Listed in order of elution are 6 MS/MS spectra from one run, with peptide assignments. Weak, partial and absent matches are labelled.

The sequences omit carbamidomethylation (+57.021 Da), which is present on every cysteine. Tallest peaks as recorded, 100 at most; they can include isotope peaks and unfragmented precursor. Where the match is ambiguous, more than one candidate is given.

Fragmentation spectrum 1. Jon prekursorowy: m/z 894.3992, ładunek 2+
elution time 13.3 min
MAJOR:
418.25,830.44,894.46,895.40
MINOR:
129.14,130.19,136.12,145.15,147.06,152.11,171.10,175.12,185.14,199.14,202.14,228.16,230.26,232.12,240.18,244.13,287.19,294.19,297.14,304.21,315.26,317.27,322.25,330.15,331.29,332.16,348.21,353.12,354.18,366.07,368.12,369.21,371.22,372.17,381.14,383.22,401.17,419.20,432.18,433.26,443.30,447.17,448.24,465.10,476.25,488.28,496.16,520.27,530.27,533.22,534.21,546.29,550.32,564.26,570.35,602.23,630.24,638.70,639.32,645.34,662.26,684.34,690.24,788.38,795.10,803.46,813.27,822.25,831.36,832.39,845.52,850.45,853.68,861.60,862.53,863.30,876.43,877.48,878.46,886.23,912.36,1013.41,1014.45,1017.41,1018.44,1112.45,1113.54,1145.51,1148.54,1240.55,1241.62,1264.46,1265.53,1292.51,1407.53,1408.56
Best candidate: SGSTDQAVRDQFN[Deamidated]SM[Oxidation]K
Chance of being right: 0.90
Other contenders: -
Bonds covered: 10 of 15
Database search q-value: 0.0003
Precursor neutral mass: 1786.784 Da
Peaks accounted for:
y1 147.06
y2 294.19
y3 381.14
y4 496.16
y7 886.23
b2 145.15
b3 232.12
b5 448.24
b10 1017.41
b11 1145.51
b12 1292.51
b13 1407.53
y1-H2O 129.14
b7-NH3 630.24
b10 isotope 1018.44
b13 isotope 1408.56

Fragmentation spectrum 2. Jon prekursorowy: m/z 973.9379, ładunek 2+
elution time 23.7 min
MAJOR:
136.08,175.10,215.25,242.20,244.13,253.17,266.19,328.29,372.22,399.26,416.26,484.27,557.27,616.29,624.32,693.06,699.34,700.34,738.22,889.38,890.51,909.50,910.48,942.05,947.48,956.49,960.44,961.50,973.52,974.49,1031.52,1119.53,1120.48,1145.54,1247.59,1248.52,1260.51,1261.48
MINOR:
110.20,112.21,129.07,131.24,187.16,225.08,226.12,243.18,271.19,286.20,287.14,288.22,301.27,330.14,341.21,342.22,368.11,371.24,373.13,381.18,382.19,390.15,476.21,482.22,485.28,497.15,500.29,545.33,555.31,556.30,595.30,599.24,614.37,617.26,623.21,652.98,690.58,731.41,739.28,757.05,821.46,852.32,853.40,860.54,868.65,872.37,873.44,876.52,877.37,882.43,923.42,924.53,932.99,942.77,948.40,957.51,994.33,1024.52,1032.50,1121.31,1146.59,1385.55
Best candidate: LQEDHDNAAW[Trp->Kynurenin]M[Oxidation]AEQLR
Chance of being right: 0.90
Other contenders: -
Bonds covered: 13 of 15
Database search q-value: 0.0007
Precursor neutral mass: 1945.861 Da
Peaks accounted for:
y1 175.10
y2 288.22
y3 416.26
y4 545.33
y5 616.29
y8 1024.52
y12++ 731.41
b2 242.20
b3 371.24
b5 623.21
b6 738.22
b7 852.32
b8 923.42
b9 994.33
y2-NH3 271.19
b2-NH3 225.08
b12-NH3 1385.55
a5 595.30
immonium H 110.20
y5 isotope 617.26
b8 isotope 924.53

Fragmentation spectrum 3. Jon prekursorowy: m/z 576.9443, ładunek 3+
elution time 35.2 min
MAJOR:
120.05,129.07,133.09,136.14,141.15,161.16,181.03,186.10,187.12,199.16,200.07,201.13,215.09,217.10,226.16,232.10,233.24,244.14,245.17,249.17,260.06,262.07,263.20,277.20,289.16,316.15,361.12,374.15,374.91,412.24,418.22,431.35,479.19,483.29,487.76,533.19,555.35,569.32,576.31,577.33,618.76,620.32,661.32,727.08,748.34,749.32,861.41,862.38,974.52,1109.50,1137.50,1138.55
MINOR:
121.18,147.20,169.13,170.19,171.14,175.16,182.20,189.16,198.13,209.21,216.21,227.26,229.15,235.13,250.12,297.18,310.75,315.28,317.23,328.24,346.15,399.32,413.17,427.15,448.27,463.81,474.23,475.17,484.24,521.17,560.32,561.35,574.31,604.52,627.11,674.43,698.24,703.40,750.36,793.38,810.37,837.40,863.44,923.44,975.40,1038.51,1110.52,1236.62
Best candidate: CVNM[Oxidation]VADLW[Trp->Kynurenin]HAPAPK
Chance of being right: 0.90
Other contenders: -
Bonds covered: 12 of 14
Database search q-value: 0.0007
Precursor neutral mass: 1727.811 Da
Peaks accounted for:
y1 147.20
y2 244.14
y3 315.28
y4 412.24
y5 483.29
y6 620.32
y7 810.37
y8 923.44
y9 1038.51
b2 260.06
b3 374.15
b4 521.17
y1-H2O 129.07
y2-H2O 226.16
y3-H2O 297.18
y7-NH3 793.38
a1 133.09
a2 232.10
a3 346.15
y6++ or b5++ 310.75
b9++ or y10++ 555.35
b9 or y10 1109.50
y4 isotope 413.17

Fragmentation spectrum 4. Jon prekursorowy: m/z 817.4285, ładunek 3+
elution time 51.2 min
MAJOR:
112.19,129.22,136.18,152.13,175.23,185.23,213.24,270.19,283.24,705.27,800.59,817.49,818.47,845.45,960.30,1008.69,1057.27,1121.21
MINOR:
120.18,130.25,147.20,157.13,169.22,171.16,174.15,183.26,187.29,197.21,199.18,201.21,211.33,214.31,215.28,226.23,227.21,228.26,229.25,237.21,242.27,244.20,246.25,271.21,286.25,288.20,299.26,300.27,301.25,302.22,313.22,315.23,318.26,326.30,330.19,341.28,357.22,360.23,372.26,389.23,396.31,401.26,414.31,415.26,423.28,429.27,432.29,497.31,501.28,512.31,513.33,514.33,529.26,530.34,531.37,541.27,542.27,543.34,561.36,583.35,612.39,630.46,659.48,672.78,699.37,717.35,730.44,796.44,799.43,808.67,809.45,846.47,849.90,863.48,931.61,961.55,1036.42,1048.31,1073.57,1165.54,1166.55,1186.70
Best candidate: KLTTDASEW[Trp->Kynurenin]EVLLDGEKVGEVK
Chance of being right: 0.90
Other contenders: -
Bonds covered: 12 of 21
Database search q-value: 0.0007
Precursor neutral mass: 2449.264 Da
Peaks accounted for:
y1 147.20
y2 246.25
y4 432.29
y5 531.37
y6 659.48
y8 845.45
y10 1073.57
y11 1186.70
b2 242.27
b7 717.35
b9 1036.42
b10 1165.54
b10++ 583.35
b17++ 960.30
y3-H2O 357.22
y4-NH3 415.26
y5-NH3 514.33
b5-H2O 541.27
b6-H2O 612.39
a3 315.23
b10 isotope 1166.55

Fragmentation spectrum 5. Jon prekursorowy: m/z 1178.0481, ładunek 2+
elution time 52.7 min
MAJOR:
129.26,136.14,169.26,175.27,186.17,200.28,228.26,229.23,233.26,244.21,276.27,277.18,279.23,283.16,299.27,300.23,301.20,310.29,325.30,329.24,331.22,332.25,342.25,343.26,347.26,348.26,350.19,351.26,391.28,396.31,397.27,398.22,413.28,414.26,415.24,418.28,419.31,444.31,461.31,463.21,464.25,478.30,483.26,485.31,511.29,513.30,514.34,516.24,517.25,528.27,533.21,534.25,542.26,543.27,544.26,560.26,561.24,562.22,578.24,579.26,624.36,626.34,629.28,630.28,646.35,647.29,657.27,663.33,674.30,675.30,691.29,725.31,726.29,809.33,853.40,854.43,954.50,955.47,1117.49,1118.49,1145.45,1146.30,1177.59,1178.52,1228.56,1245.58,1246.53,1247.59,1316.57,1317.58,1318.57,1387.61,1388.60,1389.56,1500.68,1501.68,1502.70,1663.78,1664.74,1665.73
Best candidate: YDANNIYLAAQ[Deamidated]YTQTYNATR
Chance of being right: 0.55
Other contenders: YDANNIYLAAQYTQTYNATR selected as M+1 (prob. 0.35)
Precursor neutral mass: 2354.082 Da
Peaks accounted for under the best match:
y1 175.27
y2 276.27
y3 347.26
y4 461.31
y5 624.36
y6 725.31
y7 853.40
y8 954.50
y9 1117.49
y10 1246.53
y11 1317.58
y12 1388.60
y13 1501.68
y14 1664.74
b3 350.19
b4 464.25
b5 578.24
b6 691.29
b13 1502.70
y3-H2O 329.24
y10-H2O 1228.56
b5-H2O 560.26
b6-NH3 674.30
a6 663.33
b5 isotope 579.26
b6-NH3 isotope 675.30
y6 isotope 726.29
y8 isotope 955.47
y9 isotope 1118.49
y10 isotope 1247.59
y11 isotope 1318.57
y12 isotope 1389.56
y14 isotope 1665.73

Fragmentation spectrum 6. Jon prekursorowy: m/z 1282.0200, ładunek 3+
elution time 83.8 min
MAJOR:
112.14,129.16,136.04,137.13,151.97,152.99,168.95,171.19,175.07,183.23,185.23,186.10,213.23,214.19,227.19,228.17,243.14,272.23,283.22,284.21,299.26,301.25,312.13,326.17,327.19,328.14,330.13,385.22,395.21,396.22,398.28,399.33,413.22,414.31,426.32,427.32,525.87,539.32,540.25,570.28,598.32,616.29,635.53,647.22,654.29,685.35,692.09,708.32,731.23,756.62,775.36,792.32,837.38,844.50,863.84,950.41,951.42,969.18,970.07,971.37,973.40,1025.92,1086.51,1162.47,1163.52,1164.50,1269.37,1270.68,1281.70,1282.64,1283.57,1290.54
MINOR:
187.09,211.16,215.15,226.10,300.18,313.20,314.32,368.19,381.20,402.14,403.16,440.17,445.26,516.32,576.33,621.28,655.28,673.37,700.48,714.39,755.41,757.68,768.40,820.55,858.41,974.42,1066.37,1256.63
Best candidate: VINVIN[Deamidated]GKTDTLLEIAVLPLDSYAKPDIEANYQGR
Chance of being right: 0.85
Other contenders: VIN[Deamidated]VINGKTDTLLEIAVLPLDSYAKPDIEANYQGR (prob. 0.10)
Bonds covered: 14 of 34
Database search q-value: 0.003
Precursor neutral mass: 3843.038 Da
Peaks accounted for under the best match:
y1 175.07
y6 708.32
y7 837.38
y8 950.41
y10 1162.47
y11 1290.54
b2 213.23
b3 327.19
b4 426.32
b5 539.32
b6 654.29
b12++ 635.53
b13++ 692.09
b14++ 756.62
a2 185.23
a3 299.26
y17++ or y26+++ 969.18
immonium Y 136.04
b4 isotope 427.32
y10 isotope 1163.52

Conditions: Organism(s): Escherichia coli. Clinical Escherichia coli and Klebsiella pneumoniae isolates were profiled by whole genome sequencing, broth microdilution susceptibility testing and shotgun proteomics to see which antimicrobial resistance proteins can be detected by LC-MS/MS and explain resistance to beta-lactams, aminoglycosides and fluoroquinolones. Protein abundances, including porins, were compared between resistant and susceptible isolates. Overnight Mueller-Hinton II broth cultures pelleted; lysis in deoxycholate buffer with heat and sonication, reduction, alkylation, acetone precipitation, trypsin digestion; nano-LC C18 90-min gradient, Orbitrap Fusion Lumos DDA, HCD with ion trap MS/MS. Recorded for this sample: material: cell pellet; medium: Mueller-Hinton II broth; time: overnight culture. The proteins had been digested by trypsin. The spectra come from Orbitrap Fusion Lumos, and fragmentation was by HCD. Fragment tolerance: 0.5 m/z.